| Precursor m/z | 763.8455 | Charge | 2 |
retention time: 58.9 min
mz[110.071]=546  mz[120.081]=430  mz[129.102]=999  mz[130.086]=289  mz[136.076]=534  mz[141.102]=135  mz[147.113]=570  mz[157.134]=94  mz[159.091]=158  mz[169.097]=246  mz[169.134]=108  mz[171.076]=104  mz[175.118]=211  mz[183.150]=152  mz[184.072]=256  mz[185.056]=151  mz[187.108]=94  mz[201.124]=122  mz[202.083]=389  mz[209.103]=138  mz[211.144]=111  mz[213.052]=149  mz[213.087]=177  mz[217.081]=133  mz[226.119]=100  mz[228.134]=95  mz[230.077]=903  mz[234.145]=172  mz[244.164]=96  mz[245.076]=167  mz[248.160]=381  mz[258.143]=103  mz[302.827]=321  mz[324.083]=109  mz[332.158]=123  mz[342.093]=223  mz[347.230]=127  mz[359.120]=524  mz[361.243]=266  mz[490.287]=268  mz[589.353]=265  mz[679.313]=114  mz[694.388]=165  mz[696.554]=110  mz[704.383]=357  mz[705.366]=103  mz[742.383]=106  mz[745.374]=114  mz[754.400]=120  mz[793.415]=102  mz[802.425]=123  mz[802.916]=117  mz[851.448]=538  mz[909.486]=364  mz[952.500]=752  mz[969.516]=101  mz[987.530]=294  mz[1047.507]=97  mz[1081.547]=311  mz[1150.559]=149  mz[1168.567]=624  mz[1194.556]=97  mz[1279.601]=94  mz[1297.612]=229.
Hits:
#1 NDESETFDVELTK [almost certain, 99%]
Elemental formula: C64H99N15O28 | Theoretical neutral mass: 1525.6784 Da | Precursor mass error: -1.3 ppm | Share of listed intensity explained: 57% | Bonds covered: 11 of 12 | Taxon: Mus musculus | Measured neutral mass: 1525.676 Da | Order not shown by the fragments: N1-D2
Identified fragments: imm. F 120.081; y1-H2O+ 129.102; y1-NH3+ 130.086; y1+ 147.113; a2+ 202.083; b2-NH3+ 213.052; int ES 217.081; b2+ 230.077; int DE 245.076; y2+ 248.160; b3-NH3+ 342.093; b3+ 359.120; y3+ 361.243; y4+ 490.287; y5+ 589.353; y6+ 704.383; y7+ 851.448; y8+ 952.500; y9+ 1081.547; y10-H2O+ 1150.559; y10+ 1168.567; y11-H2O+ 1279.601; y11+ 1297.612

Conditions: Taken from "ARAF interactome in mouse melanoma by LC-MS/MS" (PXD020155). In terms of species, the sample is from Mus musculus. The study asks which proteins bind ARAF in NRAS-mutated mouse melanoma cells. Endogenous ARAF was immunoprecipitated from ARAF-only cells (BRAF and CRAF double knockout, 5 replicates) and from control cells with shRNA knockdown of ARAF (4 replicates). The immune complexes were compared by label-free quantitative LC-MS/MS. Sample details: strain: NRAS-mutated mouse melanoma cells; material: cultured melanoma cells; medium: HAM F-12 with 10% fetal bovine serum; extract: anti-ARAF immunoprecipitation, on-bead tryptic digest. Digested with trypsin. Data were collected with HCD fragmentation on Q Exactive HF-X.